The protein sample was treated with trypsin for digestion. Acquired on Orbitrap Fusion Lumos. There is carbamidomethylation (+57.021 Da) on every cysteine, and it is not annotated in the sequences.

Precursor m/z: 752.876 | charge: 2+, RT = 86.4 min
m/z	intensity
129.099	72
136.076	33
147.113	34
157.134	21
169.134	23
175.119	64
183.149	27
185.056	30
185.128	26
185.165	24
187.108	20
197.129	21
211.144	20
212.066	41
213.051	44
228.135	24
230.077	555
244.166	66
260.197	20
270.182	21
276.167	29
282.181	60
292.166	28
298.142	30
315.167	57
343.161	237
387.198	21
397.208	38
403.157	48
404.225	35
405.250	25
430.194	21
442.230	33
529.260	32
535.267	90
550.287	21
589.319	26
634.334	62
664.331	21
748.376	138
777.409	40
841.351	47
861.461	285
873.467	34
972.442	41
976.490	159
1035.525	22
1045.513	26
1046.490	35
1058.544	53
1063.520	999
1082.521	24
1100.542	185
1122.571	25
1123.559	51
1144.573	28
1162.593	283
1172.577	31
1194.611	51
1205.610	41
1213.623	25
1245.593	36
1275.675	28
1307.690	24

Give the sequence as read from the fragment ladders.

Precursor record: m/z 752.876 | charge 2+ | neutral mass 1503.737 Da.

y series, C-terminal residue first, counted from water plus a proton (19.018):
y1 175.119: +156.101 = R
y2 276.167: +101.048 = T
y3 404.225: +128.058 = Q
y4 535.267: +131.042 = M
y5 634.334: +99.067 = V
y6 748.376: +114.042 = N
y7 861.461: +113.085 = L/I
y8 976.490: +115.029 = D
y9 1063.520: +87.030 = S
y10 1162.593: +99.073 = V
y11 1275.675: +113.082 = L/I
Last y ion to whole peptide (MH+): 229.07 = a mass that would fit D + N

We read the b series from the N-terminus, starting from a proton (1.007):
b2 230.077: +229.070 = a mass that would fit D + N
b3 343.161: +113.084 = L/I
b4 442.230: +99.069 = V
b5 529.260: +87.030 = S

What the steps support is {229.070}LVSDLNVMQTR; they leave the rest open. Mass does not tell L from I, so L stands for either.

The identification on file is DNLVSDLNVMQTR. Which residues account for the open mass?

229.070 = DN (calculated 229.070)
Total: 1503.735 Da calculated, 1503.737 Da from the precursor.

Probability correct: 0.99
Interpreted peaks: 175.119 (y1) | 187.108 (int(VS)) | 212.066 (b2-H2O) | 213.051 (b2-NH3) | 228.135 (int(NL)) | 230.077 (b2) | 276.167 (y2) | 315.167 (a3) | 343.161 (b3) | 387.198 (y3-NH3) | 404.225 (y3) | 430.194 (int(SDLN)) | 442.230 (b4) | 529.260 (b5) | 535.267 (y4) | 634.334 (y5) | 748.376 (y6) | 861.461 (y7) | 976.490 (y8) | 1045.513 (y9-H2O) | 1046.490 (y9-NH3) | 1063.520 (y9) | 1144.573 (y10-H2O) | 1162.593 (y10) | 1275.675 (y11)